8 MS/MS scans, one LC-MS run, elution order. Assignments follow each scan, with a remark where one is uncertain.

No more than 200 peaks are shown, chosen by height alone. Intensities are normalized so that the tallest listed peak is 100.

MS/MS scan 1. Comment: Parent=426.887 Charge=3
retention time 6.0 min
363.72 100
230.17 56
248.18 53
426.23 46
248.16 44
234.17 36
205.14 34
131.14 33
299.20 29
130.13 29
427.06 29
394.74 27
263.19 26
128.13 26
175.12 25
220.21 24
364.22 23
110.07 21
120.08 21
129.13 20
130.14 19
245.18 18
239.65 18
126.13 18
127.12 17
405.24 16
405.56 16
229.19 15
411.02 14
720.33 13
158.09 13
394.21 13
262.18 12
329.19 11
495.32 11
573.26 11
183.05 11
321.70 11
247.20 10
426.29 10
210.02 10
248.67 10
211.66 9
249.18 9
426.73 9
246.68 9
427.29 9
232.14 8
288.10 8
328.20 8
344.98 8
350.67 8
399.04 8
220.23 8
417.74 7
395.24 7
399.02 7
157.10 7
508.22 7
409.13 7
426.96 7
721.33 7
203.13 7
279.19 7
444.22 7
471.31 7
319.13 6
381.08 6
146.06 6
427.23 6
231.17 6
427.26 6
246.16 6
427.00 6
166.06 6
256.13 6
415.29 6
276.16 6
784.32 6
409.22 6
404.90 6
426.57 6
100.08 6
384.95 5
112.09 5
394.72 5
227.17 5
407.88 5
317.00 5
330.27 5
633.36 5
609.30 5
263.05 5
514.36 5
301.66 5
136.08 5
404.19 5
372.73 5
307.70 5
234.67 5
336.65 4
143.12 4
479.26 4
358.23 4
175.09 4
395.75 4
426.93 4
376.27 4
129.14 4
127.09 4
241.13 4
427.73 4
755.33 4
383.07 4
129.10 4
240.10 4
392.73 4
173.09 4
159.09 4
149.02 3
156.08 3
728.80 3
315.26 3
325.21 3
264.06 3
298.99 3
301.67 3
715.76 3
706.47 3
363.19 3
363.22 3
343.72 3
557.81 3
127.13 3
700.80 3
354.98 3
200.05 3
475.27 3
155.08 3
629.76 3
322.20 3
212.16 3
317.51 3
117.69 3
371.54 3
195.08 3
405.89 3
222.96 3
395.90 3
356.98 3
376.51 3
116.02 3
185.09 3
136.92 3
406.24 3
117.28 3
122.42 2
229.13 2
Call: K[TMT6plex]HFEDAM[Oxidation]R
Certainty: very low
Other possibilities: [TMT6plex]-KHFEDAM[Oxidation]R, very low
Matched peaks (best match):
ion	m/z
y1 +R	175.12
y4 +DAM[Oxidation]	508.22
y5++ +E	319.13
y6 +F	784.32
b2 +K[TMT6plex]H	495.32
b2++	248.16
b3++ +F	321.70
b6++ +EDA	479.26
y1-NH3	158.09
y3-CH4SO	329.19
y4-CH4SO	444.22
y5-CH4SO	573.26
y6-CH4SO	720.33
b2-NH3++	239.65
a1	330.27
imm H	110.07
imm R-NH3	112.09
imm F	120.08
cleaved tag	230.17
tag reporter	126.13
tag reporter	127.12
tag reporter	127.13
tag reporter	128.13
tag reporter	129.13
tag reporter	129.14
tag reporter	130.13
tag reporter	130.14
tag reporter	131.14
y1-NH3 iso1	159.09
cleaved tag iso1	231.17
b2++ iso1	248.67
b3++ iso1	322.20
y6-CH4SO iso1	721.33

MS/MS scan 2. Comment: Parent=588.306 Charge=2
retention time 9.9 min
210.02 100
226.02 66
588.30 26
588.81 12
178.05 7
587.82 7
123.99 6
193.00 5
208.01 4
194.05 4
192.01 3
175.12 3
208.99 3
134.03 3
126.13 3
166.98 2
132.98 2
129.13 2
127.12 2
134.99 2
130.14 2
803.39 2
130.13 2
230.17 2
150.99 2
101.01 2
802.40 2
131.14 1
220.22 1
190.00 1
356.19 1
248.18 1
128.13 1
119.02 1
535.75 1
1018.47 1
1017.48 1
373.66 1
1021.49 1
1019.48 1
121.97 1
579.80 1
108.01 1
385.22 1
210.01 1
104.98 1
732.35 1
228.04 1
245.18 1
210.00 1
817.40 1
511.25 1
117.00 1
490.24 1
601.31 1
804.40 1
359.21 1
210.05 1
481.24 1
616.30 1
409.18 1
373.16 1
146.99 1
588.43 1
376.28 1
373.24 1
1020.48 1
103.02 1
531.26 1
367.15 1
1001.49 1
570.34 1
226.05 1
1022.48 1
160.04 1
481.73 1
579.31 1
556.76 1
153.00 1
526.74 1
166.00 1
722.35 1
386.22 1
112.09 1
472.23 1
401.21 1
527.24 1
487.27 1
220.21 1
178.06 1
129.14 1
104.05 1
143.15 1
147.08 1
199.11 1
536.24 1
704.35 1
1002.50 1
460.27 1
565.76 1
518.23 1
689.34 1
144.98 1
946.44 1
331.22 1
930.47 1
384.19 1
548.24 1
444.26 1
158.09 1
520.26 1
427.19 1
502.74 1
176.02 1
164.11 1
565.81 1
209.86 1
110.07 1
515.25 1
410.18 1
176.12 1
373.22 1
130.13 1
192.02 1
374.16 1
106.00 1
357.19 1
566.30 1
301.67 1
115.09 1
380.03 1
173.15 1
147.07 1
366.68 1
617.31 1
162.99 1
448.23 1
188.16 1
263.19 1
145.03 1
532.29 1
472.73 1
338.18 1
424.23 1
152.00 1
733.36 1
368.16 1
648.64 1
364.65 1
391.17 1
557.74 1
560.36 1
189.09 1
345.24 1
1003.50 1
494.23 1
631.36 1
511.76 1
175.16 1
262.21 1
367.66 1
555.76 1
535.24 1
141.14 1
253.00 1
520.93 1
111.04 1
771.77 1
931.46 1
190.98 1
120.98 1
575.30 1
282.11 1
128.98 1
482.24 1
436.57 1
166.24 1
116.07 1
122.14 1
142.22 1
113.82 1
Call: [TMT6plex]-EQNMAPTR
Certainty: moderate
Matched peaks:
ion	m/z
y1 +R	175.12
y3 +PT	373.22
y4 +A	444.26
y5 +M	575.30
y6 +N	689.34
y7 +Q	817.40
b1 +[TMT6plex]-E	359.21
b2 +Q	487.27
b3 +N	601.31
b4 +M	732.35
b5 +A	803.39
b7 +PT	1001.49
y1-NH3	158.09
y3-NH3	356.19
a1	331.22
precursor-H2O++	579.31
precursor-NH3++	579.80
precursor++	588.30
imm M	104.05
imm R-NH3	112.09
cleaved tag	230.17
tag reporter	126.13
tag reporter	127.12
tag reporter	128.13
tag reporter	129.13
tag reporter	129.14
tag reporter	130.13
tag reporter	130.14
tag reporter	131.14
y1 iso1	176.12
y3-NH3 iso1	357.19
precursor++ iso1	588.81
b4 iso1	733.36
b5 iso1	804.40
b7 iso1	1002.50
b7 iso2	1003.50

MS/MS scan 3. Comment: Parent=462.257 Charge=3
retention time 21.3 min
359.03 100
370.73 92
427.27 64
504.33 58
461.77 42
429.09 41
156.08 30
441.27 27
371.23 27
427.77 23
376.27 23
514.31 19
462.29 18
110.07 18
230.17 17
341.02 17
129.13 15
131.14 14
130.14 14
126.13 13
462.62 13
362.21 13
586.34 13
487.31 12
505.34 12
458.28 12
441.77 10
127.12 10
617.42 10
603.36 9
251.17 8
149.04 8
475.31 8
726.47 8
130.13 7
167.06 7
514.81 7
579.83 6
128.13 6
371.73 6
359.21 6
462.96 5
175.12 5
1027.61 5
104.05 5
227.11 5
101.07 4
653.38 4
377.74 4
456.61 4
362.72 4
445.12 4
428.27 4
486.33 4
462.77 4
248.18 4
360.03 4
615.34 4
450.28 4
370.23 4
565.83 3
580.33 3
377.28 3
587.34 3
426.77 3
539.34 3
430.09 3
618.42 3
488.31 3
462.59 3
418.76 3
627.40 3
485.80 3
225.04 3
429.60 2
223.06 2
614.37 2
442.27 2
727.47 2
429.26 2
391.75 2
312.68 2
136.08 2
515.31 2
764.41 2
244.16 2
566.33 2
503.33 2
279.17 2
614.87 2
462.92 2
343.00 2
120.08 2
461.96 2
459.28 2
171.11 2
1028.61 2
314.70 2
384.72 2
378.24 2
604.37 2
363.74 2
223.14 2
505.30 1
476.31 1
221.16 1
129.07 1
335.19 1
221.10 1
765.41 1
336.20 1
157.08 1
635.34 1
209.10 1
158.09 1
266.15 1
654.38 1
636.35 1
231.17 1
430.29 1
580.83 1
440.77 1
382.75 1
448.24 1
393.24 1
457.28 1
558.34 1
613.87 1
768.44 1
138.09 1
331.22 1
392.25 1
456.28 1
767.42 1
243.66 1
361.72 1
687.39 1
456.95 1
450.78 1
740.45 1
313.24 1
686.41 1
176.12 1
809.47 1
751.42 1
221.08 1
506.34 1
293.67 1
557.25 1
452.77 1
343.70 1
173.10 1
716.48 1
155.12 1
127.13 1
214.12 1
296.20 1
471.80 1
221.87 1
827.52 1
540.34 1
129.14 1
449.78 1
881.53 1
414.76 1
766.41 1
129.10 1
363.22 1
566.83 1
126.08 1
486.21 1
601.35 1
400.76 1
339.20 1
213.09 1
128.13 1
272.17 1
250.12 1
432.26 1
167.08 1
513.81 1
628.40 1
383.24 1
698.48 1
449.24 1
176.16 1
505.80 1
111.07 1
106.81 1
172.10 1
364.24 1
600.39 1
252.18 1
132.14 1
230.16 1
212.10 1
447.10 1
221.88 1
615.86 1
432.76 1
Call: [TMT6plex]-RLETVAAGMAH
Certainty: low
Matched peaks:
ion	m/z
y1 +H	156.08
y2 +A	227.11
y5 +AGM	486.21
y6 +A	557.25
b3++ +[TMT6plex]-RLE	314.70
b5++ +TV	414.76
b6++ +A	450.28
b7++ +A	485.80
b8 +G	1027.61
b8++	514.31
b9++ +M	579.83
b10++ +A	615.34
y2-H2O	209.10
b8-H2O++	505.30
imm M	104.05
imm H	110.07
cleaved tag	230.17
tag reporter	126.13
tag reporter	127.12
tag reporter	127.13
tag reporter	128.13
tag reporter	128.13
tag reporter	129.13
tag reporter	129.14
tag reporter	130.13
tag reporter	130.14
tag reporter	131.14
imm H iso1	111.07
tag reporter iso1	132.14
y1 iso1	157.08
cleaved tag iso1	231.17
b6++ iso1	450.78
b8-H2O++ iso1	505.80
b8++ iso1	514.81
b8++ iso2	515.31
b9++ iso1	580.33
b9++ iso2	580.83
b8 iso1	1028.61

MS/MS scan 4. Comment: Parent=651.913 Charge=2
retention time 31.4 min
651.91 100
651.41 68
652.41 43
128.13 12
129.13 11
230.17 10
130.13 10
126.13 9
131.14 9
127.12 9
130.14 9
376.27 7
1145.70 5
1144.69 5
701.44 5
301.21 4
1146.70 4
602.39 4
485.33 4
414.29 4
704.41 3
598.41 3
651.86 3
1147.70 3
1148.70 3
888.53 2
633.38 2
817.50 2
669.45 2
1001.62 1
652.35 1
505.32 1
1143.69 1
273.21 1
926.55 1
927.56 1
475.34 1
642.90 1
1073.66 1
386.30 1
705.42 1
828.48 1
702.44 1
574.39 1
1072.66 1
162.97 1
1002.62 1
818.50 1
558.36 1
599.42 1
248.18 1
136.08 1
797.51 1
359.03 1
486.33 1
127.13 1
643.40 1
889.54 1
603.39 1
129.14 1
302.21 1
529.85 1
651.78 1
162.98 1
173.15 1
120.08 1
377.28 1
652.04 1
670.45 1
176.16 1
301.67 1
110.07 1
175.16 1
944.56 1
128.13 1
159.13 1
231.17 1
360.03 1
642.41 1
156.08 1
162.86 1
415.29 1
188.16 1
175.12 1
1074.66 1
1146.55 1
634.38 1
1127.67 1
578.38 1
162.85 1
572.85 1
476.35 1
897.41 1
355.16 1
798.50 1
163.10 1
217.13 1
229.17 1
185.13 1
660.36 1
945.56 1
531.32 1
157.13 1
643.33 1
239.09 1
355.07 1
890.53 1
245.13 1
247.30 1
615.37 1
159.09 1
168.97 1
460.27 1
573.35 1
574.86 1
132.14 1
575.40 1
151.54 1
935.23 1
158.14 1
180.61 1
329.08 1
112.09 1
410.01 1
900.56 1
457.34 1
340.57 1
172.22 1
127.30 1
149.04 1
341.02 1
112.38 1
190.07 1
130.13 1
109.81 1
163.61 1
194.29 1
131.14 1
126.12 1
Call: [TMT6plex]-ALALAQEK[TMT6plex] at M+1
Certainty: very high
Elemental formula: C53[13C]8H106N12[15N]2O16
Share of listed intensity explained: 83%
Bond coverage: 7 of 7
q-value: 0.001
Matched peaks:
ion	m/z
y1 +K[TMT6plex]	376.27
y2 +E	505.32
y3 +Q	633.38
y4 +A	704.41
y5 +L	817.50
y6 +A	888.53
y7 +L	1001.62
b1 +[TMT6plex]-A	301.21
b2 +L	414.29
b3 +A	485.33
b4 +L	598.41
b5 +A	669.45
b6 +Q	797.51
b7 +E	926.55
y3-H2O	615.37
a1	273.21
a2	386.30
a3	457.34
precursor-H2O++	642.41
precursor-NH3++	642.90
precursor++	651.41
int(LA-CO)	157.13
int(LA)	185.13
cleaved tag	230.17
tag reporter	126.12
tag reporter	126.13
tag reporter	127.12
tag reporter	127.13
tag reporter	128.13
tag reporter	128.13
tag reporter	129.13
tag reporter	129.14
tag reporter	130.13
tag reporter	130.13
tag reporter	130.14
tag reporter	131.14
tag reporter	131.14
tag reporter iso1	132.14
cleaved tag iso1	231.17
b1 iso1	302.21
y1 iso1	377.28
b2 iso1	415.29
b3 iso1	486.33
b4 iso1	599.42
y3 iso1	634.38
precursor-NH3++ iso1	643.40
precursor++ iso1	651.91
precursor++ iso2	652.41
b5 iso1	670.45
y4 iso1	705.42
b6 iso1	798.50
y5 iso1	818.50
y6 iso1	889.54
b7 iso1	927.56
y7 iso1	1002.62

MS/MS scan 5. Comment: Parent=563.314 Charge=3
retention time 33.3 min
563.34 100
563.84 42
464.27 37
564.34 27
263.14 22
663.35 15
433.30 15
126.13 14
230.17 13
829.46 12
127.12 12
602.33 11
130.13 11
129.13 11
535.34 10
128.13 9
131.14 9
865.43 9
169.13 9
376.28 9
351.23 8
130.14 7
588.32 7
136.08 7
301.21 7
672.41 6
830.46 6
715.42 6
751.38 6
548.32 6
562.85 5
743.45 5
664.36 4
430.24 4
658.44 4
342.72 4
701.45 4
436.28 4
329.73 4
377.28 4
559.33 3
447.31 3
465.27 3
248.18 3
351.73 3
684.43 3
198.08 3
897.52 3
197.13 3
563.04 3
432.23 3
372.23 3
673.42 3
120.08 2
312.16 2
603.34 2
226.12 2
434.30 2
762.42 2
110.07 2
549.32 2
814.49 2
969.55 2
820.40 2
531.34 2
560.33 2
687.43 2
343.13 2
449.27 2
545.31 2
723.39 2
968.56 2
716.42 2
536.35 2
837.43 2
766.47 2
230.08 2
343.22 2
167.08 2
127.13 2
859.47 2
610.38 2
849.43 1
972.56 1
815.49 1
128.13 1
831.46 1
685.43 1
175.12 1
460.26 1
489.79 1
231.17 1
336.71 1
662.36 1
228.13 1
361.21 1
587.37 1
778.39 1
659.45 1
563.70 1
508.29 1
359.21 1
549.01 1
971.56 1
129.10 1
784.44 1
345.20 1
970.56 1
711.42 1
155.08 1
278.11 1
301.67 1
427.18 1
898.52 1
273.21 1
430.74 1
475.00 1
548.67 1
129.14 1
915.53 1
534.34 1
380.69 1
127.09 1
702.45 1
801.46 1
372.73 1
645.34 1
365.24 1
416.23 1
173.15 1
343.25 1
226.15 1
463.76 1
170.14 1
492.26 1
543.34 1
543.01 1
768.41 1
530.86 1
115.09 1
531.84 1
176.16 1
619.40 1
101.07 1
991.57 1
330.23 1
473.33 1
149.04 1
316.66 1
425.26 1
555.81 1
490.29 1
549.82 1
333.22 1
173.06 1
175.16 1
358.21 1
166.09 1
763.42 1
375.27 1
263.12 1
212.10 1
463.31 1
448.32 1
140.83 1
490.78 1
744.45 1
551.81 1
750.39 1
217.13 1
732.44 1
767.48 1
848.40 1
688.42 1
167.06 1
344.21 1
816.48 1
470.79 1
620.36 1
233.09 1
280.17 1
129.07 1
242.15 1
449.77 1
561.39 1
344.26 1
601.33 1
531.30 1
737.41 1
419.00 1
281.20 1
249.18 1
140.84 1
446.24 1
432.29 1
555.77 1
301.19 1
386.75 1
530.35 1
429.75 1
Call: [TMT6plex]-SDLGLNPVN[Deamidated]DGK[TMT6plex]
Certainty: very high
Elemental formula: C67[13C]8H124N16[15N]2O25
Share of listed intensity explained: 30%
Bond coverage: 10 of 11
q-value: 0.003
Matched peaks:
ion	m/z
y1 +K[TMT6plex]	376.28
y2 +G	433.30
y3 +D	548.32
y4 +N[Deamidated]	663.35
y5 +V	762.42
y6 +P	859.47
y6++	430.24
b2 +[TMT6plex]-SD	432.23
b3 +L	545.31
b4 +G	602.33
b5 +L	715.42
b6 +N	829.46
y3-NH3	531.30
y4-H2O	645.34
a5	687.43
a6	801.46
int(PVN[Deamidated])	312.16
int(PVN[Deamidated]D)	427.18
cleaved tag	230.17
tag reporter	126.13
tag reporter	127.12
tag reporter	127.13
tag reporter	128.13
tag reporter	128.13
tag reporter	129.13
tag reporter	129.14
tag reporter	130.13
tag reporter	130.14
tag reporter	131.14
cleaved tag iso1	231.17
y1 iso1	377.28
y6++ iso1	430.74
y2 iso1	434.30
y3 iso1	549.32
b4 iso1	603.34
y4 iso1	664.36
a5 iso1	688.42
b5 iso1	716.42
y5 iso1	763.42
b6 iso1	830.46
b6 iso2	831.46

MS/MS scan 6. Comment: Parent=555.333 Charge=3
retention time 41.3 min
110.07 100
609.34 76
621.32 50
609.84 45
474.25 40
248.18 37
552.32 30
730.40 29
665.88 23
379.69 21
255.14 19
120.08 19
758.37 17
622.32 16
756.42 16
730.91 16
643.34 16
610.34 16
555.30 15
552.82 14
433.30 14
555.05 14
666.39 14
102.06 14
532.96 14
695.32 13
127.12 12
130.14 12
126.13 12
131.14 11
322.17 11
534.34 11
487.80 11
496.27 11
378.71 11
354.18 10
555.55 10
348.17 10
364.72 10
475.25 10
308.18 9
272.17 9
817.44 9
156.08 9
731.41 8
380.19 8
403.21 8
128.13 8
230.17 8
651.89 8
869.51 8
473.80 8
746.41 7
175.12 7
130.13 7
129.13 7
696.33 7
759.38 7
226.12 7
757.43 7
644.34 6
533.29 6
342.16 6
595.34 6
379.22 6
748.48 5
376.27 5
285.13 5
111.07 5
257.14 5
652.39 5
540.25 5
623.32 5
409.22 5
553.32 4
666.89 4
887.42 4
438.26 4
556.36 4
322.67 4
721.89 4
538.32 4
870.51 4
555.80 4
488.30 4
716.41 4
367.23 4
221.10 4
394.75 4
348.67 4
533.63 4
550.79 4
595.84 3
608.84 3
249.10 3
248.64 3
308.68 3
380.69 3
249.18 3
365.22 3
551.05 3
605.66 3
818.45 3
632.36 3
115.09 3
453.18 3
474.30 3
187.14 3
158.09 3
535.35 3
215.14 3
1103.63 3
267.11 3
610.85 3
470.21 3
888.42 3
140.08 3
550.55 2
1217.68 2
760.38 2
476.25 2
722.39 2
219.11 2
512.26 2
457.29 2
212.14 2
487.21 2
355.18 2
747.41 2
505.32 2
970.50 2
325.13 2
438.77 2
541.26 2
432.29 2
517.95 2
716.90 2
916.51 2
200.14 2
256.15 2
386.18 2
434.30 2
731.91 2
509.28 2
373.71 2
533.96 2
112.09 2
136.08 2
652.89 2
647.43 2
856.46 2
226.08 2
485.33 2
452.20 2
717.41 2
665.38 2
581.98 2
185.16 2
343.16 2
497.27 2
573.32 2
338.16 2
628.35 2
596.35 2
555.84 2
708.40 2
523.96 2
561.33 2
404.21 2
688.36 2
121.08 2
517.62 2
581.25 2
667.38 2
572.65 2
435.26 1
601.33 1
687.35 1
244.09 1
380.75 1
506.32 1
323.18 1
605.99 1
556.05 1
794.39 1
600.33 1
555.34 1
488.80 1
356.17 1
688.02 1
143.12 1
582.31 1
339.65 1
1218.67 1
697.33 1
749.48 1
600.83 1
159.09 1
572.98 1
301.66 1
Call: [TMT6plex]-MLSANAVTLTGK[TMT6plex]
Certainty: high
Elemental formula: C67[13C]8H132N16[15N]2O21S
Share of listed intensity explained: 11%
Bond coverage: 10 of 11
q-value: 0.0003
Matched peaks:
ion	m/z
y1 +K[TMT6plex]	376.27
y2 +G	433.30
y3 +T	534.34
y4 +L	647.43
y5 +T	748.48
b2 +[TMT6plex]-ML	474.30
b3 +S	561.33
b4 +A	632.36
b5 +N	746.41
b6 +A	817.44
b7 +V	916.51
cleaved tag	230.17
tag reporter	126.13
tag reporter	127.12
tag reporter	128.13
tag reporter	129.13
tag reporter	130.13
tag reporter	130.14
tag reporter	131.14
y2 iso1	434.30
y3 iso1	535.35
b5 iso1	747.41
y5 iso1	749.48
b6 iso1	818.45

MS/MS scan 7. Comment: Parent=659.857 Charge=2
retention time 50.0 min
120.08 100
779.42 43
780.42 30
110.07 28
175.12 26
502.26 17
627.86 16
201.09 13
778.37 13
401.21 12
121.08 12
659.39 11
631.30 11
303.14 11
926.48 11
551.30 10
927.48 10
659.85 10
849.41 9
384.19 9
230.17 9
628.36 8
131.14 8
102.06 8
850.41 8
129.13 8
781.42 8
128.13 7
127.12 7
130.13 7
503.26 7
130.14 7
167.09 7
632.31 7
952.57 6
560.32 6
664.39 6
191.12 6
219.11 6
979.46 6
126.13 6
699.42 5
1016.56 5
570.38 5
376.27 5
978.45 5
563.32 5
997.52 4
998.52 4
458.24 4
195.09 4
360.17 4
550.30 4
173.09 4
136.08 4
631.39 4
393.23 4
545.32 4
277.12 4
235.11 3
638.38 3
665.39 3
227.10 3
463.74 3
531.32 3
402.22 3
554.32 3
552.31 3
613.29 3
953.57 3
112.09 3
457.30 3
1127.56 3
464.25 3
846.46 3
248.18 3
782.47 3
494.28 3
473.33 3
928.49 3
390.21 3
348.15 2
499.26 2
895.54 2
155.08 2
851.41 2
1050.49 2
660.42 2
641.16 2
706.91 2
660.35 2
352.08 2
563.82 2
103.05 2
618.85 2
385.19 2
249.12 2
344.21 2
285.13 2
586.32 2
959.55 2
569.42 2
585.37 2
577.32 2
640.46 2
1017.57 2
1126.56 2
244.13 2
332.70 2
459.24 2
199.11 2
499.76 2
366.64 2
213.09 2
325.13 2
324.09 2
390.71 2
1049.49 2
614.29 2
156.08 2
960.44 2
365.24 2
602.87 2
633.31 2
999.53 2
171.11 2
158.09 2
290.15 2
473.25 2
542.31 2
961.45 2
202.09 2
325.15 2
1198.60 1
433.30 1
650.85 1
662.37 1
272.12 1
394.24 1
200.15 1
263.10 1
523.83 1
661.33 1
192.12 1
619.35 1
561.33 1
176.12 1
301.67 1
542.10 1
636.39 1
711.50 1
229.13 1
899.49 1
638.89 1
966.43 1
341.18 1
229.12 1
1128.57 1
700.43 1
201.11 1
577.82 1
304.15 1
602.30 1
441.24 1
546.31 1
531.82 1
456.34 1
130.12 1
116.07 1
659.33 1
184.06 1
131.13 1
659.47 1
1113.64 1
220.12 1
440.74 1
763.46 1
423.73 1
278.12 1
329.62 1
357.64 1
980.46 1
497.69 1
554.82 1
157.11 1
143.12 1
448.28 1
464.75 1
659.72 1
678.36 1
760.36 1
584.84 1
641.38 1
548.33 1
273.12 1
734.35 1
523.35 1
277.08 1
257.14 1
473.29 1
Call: [TMT6plex]-NLIEM[Oxidation]LGHF
Certainty: high
Elemental formula: C57[13C]4H96N13[15N]O16S
Share of listed intensity explained: 35%
Bond coverage: 8 of 8
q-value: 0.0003
Matched peaks:
ion	m/z
y2 +HF	303.14
y3 +G	360.17
y4 +L	473.25
b1 +[TMT6plex]-N	344.21
b2 +L	457.30
b3 +I	570.38
b4 +E	699.42
b5 +M[Oxidation]	846.46
b6 +L	959.55
b7 +G	1016.56
b8++ +H	577.32
y2-H2O	285.13
b6-CH4SO	895.54
b7-CH4SO	952.57
precursor-CH4SO++	627.86
precursor-H2O++	650.85
precursor++	659.85
imm E	102.06
imm H	110.07
imm F	120.08
cleaved tag	230.17
tag reporter	126.13
tag reporter	127.12
tag reporter	128.13
tag reporter	129.13
tag reporter	130.13
tag reporter	130.14
tag reporter	131.14
imm F iso1	121.08
y2 iso1	304.15
b8++ iso1	577.82
precursor-CH4SO++ iso1	628.36
precursor++ iso1	660.35
b4 iso1	700.43
b7-CH4SO iso1	953.57
b7 iso1	1017.57

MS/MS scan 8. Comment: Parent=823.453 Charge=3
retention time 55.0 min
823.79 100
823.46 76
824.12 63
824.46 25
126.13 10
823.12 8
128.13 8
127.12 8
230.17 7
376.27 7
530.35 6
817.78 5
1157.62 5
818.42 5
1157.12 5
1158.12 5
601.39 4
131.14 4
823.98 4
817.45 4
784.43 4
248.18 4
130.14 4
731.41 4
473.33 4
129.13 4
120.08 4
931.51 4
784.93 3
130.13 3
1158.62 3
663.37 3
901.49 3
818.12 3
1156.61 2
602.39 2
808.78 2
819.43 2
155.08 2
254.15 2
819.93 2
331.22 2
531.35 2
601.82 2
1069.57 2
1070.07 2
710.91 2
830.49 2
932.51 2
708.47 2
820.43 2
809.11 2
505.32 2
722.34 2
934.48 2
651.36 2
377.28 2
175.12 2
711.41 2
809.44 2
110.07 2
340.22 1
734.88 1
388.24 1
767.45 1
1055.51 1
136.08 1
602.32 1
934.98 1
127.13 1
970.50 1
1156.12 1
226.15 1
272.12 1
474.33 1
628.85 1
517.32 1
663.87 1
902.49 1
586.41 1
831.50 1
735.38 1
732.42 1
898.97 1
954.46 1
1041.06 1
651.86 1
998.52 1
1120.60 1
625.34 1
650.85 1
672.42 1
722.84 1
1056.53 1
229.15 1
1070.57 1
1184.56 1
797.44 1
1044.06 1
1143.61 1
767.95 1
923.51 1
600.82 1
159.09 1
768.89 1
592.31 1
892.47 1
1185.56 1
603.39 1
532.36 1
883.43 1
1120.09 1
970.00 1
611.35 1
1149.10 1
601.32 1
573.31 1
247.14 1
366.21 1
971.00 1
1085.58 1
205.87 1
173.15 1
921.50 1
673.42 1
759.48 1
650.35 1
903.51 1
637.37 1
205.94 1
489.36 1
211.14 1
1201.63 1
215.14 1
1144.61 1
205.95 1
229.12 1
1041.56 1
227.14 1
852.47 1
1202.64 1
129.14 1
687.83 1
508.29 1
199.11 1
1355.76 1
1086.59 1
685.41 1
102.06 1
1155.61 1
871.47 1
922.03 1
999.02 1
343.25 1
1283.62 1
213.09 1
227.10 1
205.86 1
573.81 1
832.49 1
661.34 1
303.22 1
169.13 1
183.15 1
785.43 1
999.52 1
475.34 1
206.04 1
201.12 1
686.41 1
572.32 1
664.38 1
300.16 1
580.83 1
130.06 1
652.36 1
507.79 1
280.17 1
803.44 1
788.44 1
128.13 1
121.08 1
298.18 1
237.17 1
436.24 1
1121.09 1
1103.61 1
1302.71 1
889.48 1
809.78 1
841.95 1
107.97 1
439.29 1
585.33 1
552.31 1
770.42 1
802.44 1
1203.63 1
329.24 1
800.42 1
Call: no confident match

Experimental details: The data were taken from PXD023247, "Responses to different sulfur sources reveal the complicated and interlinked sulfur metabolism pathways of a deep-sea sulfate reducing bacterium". Sample organism: Oceanidesulfovibrio marinus. The sample: run type: fraction series; strain: CS1; material: cells. The enzyme used for digestion was trypsin. The instrument in this experiment was Q Exactive Plus; ions were fragmented by HCD.